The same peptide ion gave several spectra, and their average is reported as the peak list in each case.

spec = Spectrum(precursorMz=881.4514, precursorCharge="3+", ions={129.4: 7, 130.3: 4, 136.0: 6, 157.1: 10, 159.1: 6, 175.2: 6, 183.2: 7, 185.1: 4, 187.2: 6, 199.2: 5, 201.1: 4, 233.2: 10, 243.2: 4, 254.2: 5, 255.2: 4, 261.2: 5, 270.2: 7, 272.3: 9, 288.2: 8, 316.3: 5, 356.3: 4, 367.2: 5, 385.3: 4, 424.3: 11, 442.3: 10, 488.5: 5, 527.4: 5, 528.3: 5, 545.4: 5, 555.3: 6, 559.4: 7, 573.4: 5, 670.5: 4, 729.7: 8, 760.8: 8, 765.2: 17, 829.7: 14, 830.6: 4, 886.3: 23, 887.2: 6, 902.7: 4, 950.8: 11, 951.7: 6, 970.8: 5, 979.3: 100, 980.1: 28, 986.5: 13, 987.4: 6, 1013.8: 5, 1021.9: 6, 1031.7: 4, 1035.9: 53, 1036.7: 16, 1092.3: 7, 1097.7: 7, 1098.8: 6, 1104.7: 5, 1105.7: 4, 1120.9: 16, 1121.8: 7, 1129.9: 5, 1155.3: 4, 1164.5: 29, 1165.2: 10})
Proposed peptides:
1. EWSGLIGELEAGGC(cam)FRPIPSLTPR, 0.99
Elemental formula: C118H184N32O35S
Share of listed intensity explained: 54%
Cleavages seen: 12 of 23
Order not fixed by the main ion series: E1-W2, G12-I18, P19-T22
Peak assignments:
175.2 → y1
272.3 → y2
670.5 → y6
729.7 → y13++
765.2 → y14++
829.7 → y15++
886.3 → y16++
950.8 → y17++
979.3 → y18++
1092.3 → y20++
1120.9 → y21++
1164.5 → y22++
316.3 → b2
157.1 → y1-H2O
254.2 → y2-H2O
356.3 → y3-NH3
442.3 → b4-H2O
288.2 → a2
1035.9 → y19++ or b19++
159.1 → immonium W

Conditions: organism=Zea mays. Precursors were fragmented using HCD. Fragment m/z values are accurate only to about 0.5.